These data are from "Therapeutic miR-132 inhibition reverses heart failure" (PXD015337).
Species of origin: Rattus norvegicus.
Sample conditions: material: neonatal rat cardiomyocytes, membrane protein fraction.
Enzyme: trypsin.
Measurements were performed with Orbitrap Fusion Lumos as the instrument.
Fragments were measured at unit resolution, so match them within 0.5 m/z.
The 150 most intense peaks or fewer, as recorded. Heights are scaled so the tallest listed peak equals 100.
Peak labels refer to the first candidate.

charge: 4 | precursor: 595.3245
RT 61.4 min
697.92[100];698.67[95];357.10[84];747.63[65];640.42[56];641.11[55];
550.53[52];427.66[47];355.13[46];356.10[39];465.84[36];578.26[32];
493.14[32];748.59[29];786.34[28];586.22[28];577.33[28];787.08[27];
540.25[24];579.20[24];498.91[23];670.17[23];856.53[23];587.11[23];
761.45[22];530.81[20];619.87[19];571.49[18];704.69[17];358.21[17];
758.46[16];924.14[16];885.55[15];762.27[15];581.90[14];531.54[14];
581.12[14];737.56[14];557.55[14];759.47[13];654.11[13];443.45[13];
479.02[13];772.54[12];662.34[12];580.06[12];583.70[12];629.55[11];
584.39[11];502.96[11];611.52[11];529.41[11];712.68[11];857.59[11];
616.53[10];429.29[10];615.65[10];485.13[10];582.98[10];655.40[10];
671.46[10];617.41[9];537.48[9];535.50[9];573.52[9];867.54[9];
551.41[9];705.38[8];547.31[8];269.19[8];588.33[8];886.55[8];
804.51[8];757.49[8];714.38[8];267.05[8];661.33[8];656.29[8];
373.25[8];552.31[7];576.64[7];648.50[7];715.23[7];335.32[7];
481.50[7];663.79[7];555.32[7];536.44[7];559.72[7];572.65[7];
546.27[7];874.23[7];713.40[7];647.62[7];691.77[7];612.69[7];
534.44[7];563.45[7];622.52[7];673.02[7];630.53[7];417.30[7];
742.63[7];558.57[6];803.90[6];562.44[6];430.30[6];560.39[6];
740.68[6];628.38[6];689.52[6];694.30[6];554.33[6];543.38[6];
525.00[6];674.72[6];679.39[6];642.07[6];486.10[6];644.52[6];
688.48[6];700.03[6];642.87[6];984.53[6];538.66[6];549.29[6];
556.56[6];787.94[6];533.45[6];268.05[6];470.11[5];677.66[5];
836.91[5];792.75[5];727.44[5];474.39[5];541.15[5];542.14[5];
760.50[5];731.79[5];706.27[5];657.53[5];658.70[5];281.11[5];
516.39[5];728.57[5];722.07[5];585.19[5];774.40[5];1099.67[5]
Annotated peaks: 640.42 y12++, 427.66 y12+++, 697.92 y13++, 465.84 y13+++, 747.63 y14++, 529.41 b5, 772.54 b7, 885.55 b8, 443.45 b8++, 984.53 b9, 1099.67 b10, 550.53 b10++, 655.40 b12++, 886.55 b8 M+1
Best hit: KMGLVDQLVDPLGPGIKSPEER
Assignment confidence: 0.90
PTMs: none
Calculated mass: 2377.2675 Da
Intensity explained: 21%
Bond coverage: 6 of 21
Species: Rattus norvegicus
Order not shown by the fragments: K1-V5, D6-Q7, P11-L12, G13-R22